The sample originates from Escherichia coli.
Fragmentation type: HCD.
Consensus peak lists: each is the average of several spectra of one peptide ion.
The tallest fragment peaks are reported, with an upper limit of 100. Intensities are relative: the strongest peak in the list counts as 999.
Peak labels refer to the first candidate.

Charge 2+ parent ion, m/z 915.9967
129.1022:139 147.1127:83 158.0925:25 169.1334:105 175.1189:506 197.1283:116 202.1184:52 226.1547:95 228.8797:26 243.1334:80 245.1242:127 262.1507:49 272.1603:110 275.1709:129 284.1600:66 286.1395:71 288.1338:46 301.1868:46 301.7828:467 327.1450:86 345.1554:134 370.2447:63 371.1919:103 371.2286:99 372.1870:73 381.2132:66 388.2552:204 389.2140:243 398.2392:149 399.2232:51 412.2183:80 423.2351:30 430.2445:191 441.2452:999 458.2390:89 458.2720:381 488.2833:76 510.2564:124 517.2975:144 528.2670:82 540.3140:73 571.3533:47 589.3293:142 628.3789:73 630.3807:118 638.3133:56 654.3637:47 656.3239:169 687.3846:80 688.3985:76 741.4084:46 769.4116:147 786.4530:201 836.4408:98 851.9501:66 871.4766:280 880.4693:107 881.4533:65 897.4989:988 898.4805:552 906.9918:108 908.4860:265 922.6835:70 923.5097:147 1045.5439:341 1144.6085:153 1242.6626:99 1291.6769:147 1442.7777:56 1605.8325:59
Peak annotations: 129.10: y1-18, 147.11: y1, 226.15: b2, 275.17: y3, 372.19: y4-17, 389.21: y4, 412.22: int. PSNL, 488.28: y5, 540.31: b5, 589.33: y6, 687.38: b6, 688.40: y7, 786.45: b7, 851.95: y16^2, 906.99: precursor-18^2, 908.49: y9, 923.51: b8, 1045.54: y10, 1144.61: y11, 1242.66: b11, 1291.68: y12, 1442.78: b13, 1605.83: y15
Top hit: KPSNLFVHGYVTVNGAK (0.99)
Modifications: none; Backbone bonds with an ion: 12 of 16; Protein's organism: Escherichia coli